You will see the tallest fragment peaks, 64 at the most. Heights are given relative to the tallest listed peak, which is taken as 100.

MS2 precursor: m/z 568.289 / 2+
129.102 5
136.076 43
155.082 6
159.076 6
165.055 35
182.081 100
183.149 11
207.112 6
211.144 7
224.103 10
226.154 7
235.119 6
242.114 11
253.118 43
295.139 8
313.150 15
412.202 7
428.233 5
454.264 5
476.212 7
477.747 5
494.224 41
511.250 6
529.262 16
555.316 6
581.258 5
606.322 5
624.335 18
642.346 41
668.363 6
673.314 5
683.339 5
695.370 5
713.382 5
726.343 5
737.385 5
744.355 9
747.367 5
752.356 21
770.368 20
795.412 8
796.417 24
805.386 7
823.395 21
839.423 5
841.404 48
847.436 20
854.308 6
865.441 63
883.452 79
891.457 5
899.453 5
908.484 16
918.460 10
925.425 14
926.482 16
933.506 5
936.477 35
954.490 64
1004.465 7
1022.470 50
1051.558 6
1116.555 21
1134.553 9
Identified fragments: 182.081 -> y1 +Y | 253.118 -> y2 +A | 494.224 -> y5 +PGS | 581.258 -> y6 +S | 925.425 -> y9 +KDT | 1022.470 -> y10 +P | 211.144 -> b2 +LP | 454.264 -> b4 +KD | 555.316 -> b5 +T | 642.346 -> b6 +S | 796.417 -> b8 +PG | 883.452 -> b9 +S | 954.490 -> b10 +A | 477.747 -> b10(2+) | 476.212 -> y5-H2O | 1004.465 -> y10-H2O | 624.335 -> b6-H2O | 865.441 -> b9-H2O | 936.477 -> b10-H2O | 183.149 -> a2 | 155.082 -> internal PG | 159.076 -> internal SA | 224.103 -> internal SPG-H2O | 226.154 -> internal PK | 242.114 -> internal SPG | 313.150 -> internal PGSA | 529.262 -> internal PKDTS | 136.076 -> immonium Y
Rank 1: LPKDTSPGSAY, 99%
Molecular formula: C50H78N12O18
Calculated monoisotopic mass: 1134.5557 Da
Share of listed intensity explained: 66%
Cleavages seen: 8 of 10
Protein match: 26S proteasome non-ATPase regulatory subunit 1 (PSMD1, Q99460)
Position in protein: 427-437
Species: Homo sapiens
Residues whose order the peaks leave open: K3-D4, P7-G8

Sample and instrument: The sample comes from Homo sapiens. Conditions of this sample: strain: C1R.B*35:01; material: B-lymphoblastoid cells; genotype: transfected with HLA-B*35:01; treatment: uninfected; extract: HLA class I peptides immunopurified with W6/32 antibody; fraction: pool 8. Data were acquired on peptides that had not been treated with a protease. MS used: Q Exactive.